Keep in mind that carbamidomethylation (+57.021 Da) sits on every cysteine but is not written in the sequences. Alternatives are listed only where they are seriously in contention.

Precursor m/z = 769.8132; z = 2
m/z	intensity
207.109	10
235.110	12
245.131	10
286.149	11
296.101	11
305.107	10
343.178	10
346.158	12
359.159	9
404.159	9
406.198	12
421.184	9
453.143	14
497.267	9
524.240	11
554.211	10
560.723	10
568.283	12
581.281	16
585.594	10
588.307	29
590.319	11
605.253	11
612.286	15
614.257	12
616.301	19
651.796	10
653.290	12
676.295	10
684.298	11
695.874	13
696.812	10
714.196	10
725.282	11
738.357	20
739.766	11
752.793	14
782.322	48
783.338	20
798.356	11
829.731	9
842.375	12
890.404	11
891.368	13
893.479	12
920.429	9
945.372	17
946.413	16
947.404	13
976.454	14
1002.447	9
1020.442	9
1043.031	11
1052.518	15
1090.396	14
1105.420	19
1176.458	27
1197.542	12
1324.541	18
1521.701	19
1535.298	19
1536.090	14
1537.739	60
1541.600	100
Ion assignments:
y4 524.240
y5 653.290
y6 782.322
y7 945.372
y8 1105.420
y9 1176.458
y3-18 359.159
Best match: GASFACYEEFN[Deamidated]SR
Estimated probability: 0.60
Alternative assignments: nothing close
Observed mass: 1537.612 Da

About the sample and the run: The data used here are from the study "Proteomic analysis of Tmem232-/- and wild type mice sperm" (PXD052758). This one is from Mus musculus. The sample: material: sperm from caudal epididymis; time: 8 weeks old; multiplexed genotypes: Tmem232 knockout and wild type. Digestion was done with trypsin. MS instrument: timsTOF Pro. Multiply charged fragments may be listed at their singly charged m/z, since the data were charge-deconvoluted.